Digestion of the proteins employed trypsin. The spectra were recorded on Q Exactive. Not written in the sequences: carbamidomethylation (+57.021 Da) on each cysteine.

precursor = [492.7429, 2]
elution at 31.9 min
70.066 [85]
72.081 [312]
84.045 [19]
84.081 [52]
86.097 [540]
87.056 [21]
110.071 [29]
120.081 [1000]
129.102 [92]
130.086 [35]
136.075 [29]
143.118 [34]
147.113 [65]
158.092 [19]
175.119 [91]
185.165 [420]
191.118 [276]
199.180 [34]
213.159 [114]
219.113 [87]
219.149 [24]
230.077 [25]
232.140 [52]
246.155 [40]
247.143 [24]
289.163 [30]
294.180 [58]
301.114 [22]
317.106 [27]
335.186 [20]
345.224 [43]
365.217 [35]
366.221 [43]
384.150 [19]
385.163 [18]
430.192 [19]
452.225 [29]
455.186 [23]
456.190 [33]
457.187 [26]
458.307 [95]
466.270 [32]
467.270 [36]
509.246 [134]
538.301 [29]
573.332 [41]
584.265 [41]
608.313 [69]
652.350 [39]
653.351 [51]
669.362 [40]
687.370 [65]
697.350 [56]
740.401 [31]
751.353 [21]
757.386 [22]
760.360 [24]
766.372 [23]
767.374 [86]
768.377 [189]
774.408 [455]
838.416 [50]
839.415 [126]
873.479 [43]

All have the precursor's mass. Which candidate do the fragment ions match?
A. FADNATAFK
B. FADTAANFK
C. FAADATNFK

Best fit: A
Ion types: b and y; matched: 6 for A, 4 for B and 4 for C.

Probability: 99%
Matched peaks:
84.081 imm. K-NH3
87.056 imm. N
120.081 imm. F
129.102 y1-H2O
130.086 y1-NH3
147.113 y1
191.118 a2
219.113 b2
294.180 y2
301.114 internal ADN
365.217 y3
466.270 y4
766.372 y7